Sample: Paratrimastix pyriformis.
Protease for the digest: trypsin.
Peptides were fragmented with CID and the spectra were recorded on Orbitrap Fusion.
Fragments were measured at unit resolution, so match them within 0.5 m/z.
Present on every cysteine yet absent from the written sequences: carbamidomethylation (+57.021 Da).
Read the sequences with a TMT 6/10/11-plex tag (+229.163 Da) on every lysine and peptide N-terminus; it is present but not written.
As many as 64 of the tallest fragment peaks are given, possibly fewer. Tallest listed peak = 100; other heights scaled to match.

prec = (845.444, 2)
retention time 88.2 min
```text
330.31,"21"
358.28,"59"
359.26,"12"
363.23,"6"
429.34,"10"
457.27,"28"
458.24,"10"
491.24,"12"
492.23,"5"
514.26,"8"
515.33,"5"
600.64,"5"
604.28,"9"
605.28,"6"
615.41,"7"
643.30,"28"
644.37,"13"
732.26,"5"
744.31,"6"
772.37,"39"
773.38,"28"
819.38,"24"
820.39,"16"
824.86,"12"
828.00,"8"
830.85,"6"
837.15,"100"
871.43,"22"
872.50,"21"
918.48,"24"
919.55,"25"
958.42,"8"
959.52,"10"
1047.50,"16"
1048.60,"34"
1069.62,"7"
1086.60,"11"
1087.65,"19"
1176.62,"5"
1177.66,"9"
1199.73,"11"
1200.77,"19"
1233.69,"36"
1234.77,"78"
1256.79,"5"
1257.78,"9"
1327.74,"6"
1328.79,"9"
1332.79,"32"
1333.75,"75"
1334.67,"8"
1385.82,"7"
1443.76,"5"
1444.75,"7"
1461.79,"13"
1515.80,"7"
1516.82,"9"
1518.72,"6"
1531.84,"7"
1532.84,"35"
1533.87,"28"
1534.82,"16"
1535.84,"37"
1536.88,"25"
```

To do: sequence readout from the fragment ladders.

The precursor sits at m/z 845.444 with charge 2+, so the neutral mass is 1688.873 Da.

y ladder from the C-terminus, baseline water + proton = 19.018:
y 363.23: +344.21 = a gap (residues unknown)
y 491.24: +128.01 = a gap that fits Q, or A + G (order open)
y 604.28: +113.04 = L/I
y 732.26: +127.98 = Q
y 819.38: +87.12 = S
y 918.48: +99.10 = V
y 1047.50: +129.02 = E
y 1176.62: +129.12 = E
y 1233.69: +57.07 = G
y 1332.79: +99.10 = V
From the last y ion to the whole peptide (MH+): 357.09 = Q with the terminal +229.16

b series, reading in from the N-terminus, initial value a proton (1.007):
b1 358.28: +357.27 = Q with the terminal +229.16
b2 457.27: +98.99 = V
b3 514.26: +56.99 = G
b4 643.30: +129.04 = E
b5 772.37: +129.07 = E
b6 871.43: +99.06 = V
b7 958.42: +86.99 = S
b8 1086.60: +128.18 = Q
b9 1199.73: +113.13 = L/I
b10 1256.79: +57.06 = G
b11 1327.74: +70.95 = A
b13 1515.80: +188.06 = a gap that fits G + M, or S + T (order open)
Remaining mass between the last b ion and MH+ - H2O: 156.07 = R

What the steps support is QVGEEVSQLGA{188.06}R; they leave the rest open. Mass does not tell L from I, so L stands for either.

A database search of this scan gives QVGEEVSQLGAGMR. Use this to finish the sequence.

Gap 188.06 -> GM (188.062)
Total: 1688.872 Da calculated, 1688.873 Da from the precursor.

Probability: 0.99
Peak annotations: y_3 +GMR = 363.23, y_5 +GA = 491.24, y_6 +L = 604.28, y_7 +Q = 732.26, y_8 +S = 819.38, y_9 +V = 918.48, y_10 +E = 1047.50, y_11 +E = 1176.62, y_12 +G = 1233.69, y_13 +V = 1332.79, b_1 +Q = 358.28, b_2 +V = 457.27, b_3 +G = 514.26, b_4 +E = 643.30, b_5 +E = 772.37, b_6 +V = 871.43, b_7 +S = 958.42, b_8 +Q = 1086.60, b_9 +L = 1199.73, b_10 +G = 1256.79, b_11 +A = 1327.74, b_13 +GM = 1515.80, b_8-NH3 = 1069.62, a_1 = 330.31, a_2 = 429.34, a_4 = 615.41, a_5 = 744.31, b_1 13C = 359.26, b_2 13C = 458.24, y_5 13C = 492.23, b_4 13C = 644.37, y_8 13C = 820.39